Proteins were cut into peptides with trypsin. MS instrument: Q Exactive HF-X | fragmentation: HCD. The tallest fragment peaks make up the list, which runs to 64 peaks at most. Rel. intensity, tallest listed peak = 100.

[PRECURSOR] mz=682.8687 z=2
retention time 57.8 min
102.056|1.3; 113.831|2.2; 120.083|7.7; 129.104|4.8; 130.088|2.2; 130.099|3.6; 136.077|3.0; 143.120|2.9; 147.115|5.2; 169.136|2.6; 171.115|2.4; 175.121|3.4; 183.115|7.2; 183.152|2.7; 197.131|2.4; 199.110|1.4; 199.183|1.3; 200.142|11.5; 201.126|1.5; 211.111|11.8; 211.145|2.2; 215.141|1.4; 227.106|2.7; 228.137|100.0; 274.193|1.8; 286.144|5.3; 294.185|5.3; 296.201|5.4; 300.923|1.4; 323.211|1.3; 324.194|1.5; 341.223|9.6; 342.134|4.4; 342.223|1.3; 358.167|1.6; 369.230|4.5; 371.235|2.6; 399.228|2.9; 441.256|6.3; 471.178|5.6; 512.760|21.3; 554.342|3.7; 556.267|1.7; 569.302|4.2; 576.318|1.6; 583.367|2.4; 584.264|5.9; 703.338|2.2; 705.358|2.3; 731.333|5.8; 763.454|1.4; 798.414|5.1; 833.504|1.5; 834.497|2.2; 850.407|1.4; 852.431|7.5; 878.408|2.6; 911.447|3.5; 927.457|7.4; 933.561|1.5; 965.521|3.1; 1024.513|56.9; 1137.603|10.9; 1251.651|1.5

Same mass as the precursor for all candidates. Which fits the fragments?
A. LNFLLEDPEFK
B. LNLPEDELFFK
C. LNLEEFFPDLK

LNLPEDELFFK, candidate B. In terms of matched b and y ions, the counts are 5 for A, 12 for B and 7 for C.

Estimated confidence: 99%
Marked peaks: 228.137 (b2) | 1024.513 (y8) | 512.760 (y8++) | 211.111 (b2-NH3) | 200.142 (a2) | 1137.603 (y9) | 341.223 (b3) | 120.083 (Imm-F) | 927.457 (y7) | 441.256 (y3) | 584.264 (internal PEDEL) | 731.333 (internal PEDELF) | 471.178 (internal PEDE) | 294.185 (y2) | 147.115 (y1) | 798.414 (y6) | 129.104 (y1-H2O) | 342.134 (internal PED) | 569.302 (y9++) | 554.342 (y4) | 183.152 (internal LP-CO) | 227.106 (internal PE) | 211.145 (internal LP) | 130.088 (y1-NH3) | 358.167 (internal DEL) | 324.194 (b3-NH3) | 1251.651 (y10) | 199.110 (internal PE-CO) | 102.056 (Imm-E) | 323.211 (b3-H2O)
Apparently also in the isolation window: GLDLIFESNLSR (2+), giving 171.115 (b2) | 175.121 (y1) | 286.144 (b3) | 399.228 (b4) | 576.318 (y5) | 705.358 (y6) | 852.431 (y7) | 965.521 (y8)